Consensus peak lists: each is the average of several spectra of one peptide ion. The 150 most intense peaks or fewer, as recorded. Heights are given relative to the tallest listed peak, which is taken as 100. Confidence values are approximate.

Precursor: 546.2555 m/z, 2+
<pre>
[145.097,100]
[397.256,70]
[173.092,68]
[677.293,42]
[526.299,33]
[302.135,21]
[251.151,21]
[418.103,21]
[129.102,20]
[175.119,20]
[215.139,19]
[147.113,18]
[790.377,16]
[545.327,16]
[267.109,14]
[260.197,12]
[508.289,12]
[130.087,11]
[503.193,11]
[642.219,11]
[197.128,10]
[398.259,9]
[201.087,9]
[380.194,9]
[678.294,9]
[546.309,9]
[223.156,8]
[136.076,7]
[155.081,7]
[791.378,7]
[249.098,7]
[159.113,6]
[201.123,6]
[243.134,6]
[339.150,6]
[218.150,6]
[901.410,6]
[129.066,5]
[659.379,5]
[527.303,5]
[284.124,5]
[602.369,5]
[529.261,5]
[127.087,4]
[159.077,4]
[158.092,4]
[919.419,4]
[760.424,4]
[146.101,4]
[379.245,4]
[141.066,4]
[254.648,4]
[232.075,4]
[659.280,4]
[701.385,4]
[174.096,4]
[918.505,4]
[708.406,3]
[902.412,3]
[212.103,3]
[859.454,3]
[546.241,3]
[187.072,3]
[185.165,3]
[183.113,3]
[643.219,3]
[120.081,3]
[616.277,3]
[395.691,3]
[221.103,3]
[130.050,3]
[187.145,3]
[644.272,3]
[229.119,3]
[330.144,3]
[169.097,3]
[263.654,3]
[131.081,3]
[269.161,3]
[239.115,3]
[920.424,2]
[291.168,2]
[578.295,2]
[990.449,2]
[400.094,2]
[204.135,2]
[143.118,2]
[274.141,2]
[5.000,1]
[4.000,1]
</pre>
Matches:
#1 TAEIC[Trioxidation]EHLK, 99%
PTMs: trioxidation on C5 | Chemical formula: C44H74N12O18S | Intensity explained: 75% | From protein: Glycerol kinase (glpK, P0A6F3) | Species: Escherichia coli
Explained peaks:
- 147.113: y1
- 260.197: y2
- 397.256: y3
- 526.299: y4
- 263.654: y4^2
- 677.293: y5
- 339.150: y5^2
- 790.377: y6
- 395.691: y6^2
- 919.419: y7
- 990.449: y8
- 173.092: b2
- 302.135: b3
- 129.102: y1-H2O
- 130.087: y1-NH3
- 379.245: y3-H2O
- 508.289: y4-H2O
- 254.648: y4-H2O^2
- 659.280: y5-H2O
- 330.144: y5-H2O^2
- 901.410: y7-H2O
- 155.081: b2-H2O
- 284.124: b3-H2O
- 145.097: a2
- 274.141: a3
- 201.087: internal AE
- 215.139: internal EI-CO
- 223.156: internal HL-CO
- 239.115: internal EH-CO
- 243.134: internal EI
- 249.098: internal EH-H2O
- 251.151: internal HL
- 267.109: internal EH
- 380.194: internal EHL
- 400.094: internal C[Trioxidation]EH-H2O
- 418.103: internal C[Trioxidation]EH
- 146.101: a2+i
- 174.096: b2+i
- 398.259: y3+i
- 527.303: y4+i
- 678.294: y5+i
- 791.378: y6+i
- 902.412: y7-H2O+i
- 920.424: y7+i

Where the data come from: This one is from Escherichia coli. MS/MS fragmentation: HCD.